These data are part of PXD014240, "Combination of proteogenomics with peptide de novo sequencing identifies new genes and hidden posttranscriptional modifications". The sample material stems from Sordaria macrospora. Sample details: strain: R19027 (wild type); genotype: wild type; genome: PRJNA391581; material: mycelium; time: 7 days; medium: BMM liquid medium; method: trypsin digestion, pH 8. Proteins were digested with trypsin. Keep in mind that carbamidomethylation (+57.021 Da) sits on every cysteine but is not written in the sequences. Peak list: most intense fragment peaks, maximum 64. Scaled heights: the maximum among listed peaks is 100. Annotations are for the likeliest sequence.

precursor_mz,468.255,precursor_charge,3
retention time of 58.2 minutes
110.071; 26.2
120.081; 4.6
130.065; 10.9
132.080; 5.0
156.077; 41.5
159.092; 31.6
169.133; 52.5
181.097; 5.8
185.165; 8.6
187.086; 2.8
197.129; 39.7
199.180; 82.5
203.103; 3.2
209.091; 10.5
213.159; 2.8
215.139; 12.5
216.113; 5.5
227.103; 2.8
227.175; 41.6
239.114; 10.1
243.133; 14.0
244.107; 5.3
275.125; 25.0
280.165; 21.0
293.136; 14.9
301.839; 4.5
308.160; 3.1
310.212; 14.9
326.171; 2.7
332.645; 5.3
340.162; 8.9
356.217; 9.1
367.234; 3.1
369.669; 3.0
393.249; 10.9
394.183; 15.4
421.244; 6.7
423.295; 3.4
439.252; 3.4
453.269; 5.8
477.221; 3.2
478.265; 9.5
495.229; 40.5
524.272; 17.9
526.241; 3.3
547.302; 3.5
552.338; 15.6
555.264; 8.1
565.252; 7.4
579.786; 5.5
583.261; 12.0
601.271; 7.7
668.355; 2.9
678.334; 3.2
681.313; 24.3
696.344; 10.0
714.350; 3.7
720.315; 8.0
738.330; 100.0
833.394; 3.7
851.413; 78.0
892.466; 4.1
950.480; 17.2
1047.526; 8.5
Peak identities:
- imm. H, 110.071
- y1, 156.077
- imm. W, 159.092
- internal-PV-28, 169.133
- internal-VL-28, 185.165
- internal-PV, 197.129
- a2, 199.180
- internal-TT, 203.103
- internal-EP-18, 209.091
- internal-VL, 213.159
- internal-LE-28, 215.139
- internal-GW-28, 216.113
- internal-EP, 227.103
- b2, 227.175
- y4-18^2, 239.114
- internal-LE, 243.133
- internal-GW, 244.107
- y2-18, 275.125
- y2, 293.136
- internal-EPV-18, 308.160
- internal-PVL, 310.212
- internal-EPV, 326.171
- internal-TTH, 340.162
- b3, 356.217
- internal-PVLG, 367.234
- y6^2, 369.669
- y3, 394.183
- internal-LEPV, 439.252
- b4, 453.269
- y4-18, 477.221
- y4, 495.229
- y9^2, 524.272
- internal-WTTH, 526.241
- b5, 552.338
- y10-18^2, 579.786
- y5, 681.313
- y6-18, 720.315
- y6, 738.330
- y7, 851.413
- y8, 950.480
- y9, 1047.526
Proposed peptides:
1. ILEPVLGWTTHH (secure, 99%)
Formula: C66H99N17O17 | Theoretical neutral mass: 1401.7405 Da | Share of listed intensity explained: 84% | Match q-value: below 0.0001 | Source protein: Xylosidase/arabinosidase (SMACR_06817, A0A8S8ZLJ4) | Protein positions: 270-281 | Observed mass: 1401.743 Da | Specificity: one end was not made by the enzyme | Residues the ladder does not order: none